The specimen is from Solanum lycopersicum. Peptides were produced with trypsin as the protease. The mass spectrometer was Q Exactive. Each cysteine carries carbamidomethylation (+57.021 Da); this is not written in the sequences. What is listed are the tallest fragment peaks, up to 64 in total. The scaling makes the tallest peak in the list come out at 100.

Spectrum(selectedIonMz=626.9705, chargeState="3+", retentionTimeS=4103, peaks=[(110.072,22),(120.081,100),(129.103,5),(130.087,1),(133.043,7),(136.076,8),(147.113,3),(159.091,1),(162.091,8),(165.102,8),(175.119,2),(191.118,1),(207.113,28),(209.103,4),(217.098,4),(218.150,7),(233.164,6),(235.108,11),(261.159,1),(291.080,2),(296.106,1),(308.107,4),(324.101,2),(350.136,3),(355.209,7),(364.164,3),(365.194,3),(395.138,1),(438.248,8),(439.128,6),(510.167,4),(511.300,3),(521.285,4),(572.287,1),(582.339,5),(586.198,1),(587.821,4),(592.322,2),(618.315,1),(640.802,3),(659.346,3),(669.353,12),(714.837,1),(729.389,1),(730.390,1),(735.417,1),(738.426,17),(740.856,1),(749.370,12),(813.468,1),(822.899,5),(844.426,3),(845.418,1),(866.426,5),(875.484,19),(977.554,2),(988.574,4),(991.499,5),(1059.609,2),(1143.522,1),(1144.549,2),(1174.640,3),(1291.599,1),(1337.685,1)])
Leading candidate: FSFCYDALHGVAGVHAK, 0.99
Modifications: only the fixed ones
Monoisotopic mass: 1877.8883 Da
Precursor error: +0.7 ppm
Matched intensity: 84%
Taxon: Solanum lycopersicum
Measured neutral mass: 1877.890 Da
Peak labels: [(110.07, "imm. H"), (120.08, "imm. F"), (129.10, "y1-H2O"), (130.09, "y1-NH3"), (133.04, "imm. C(cam)"), (136.08, "imm. Y"), (147.11, "y1"), (207.11, "a2"), (209.10, "int HA"), (217.10, "b2-H2O"), (218.15, "y2"), (235.11, "b2"), (296.11, "int CY-CO"), (308.11, "int FC"), (324.10, "int CY"), (350.14, "int YDA"), (355.21, "y3"), (364.16, "b3-H2O"), (365.19, "int HGVA"), (395.14, "int SFC"), (438.25, "y9^2"), (439.13, "int CYD"), (510.17, "int CYDA"), (511.30, "y5"), (582.34, "y6"), (586.20, "int FCYD"), (587.82, "y12^2"), (669.35, "y13^2"), (738.43, "y8"), (740.86, "y14-NH3^2"), (749.37, "y14^2"), (822.90, "y15^2"), (866.43, "y16^2"), (875.48, "y9"), (988.57, "y10"), (1059.61, "y11"), (1174.64, "y12"), (1337.69, "y13")]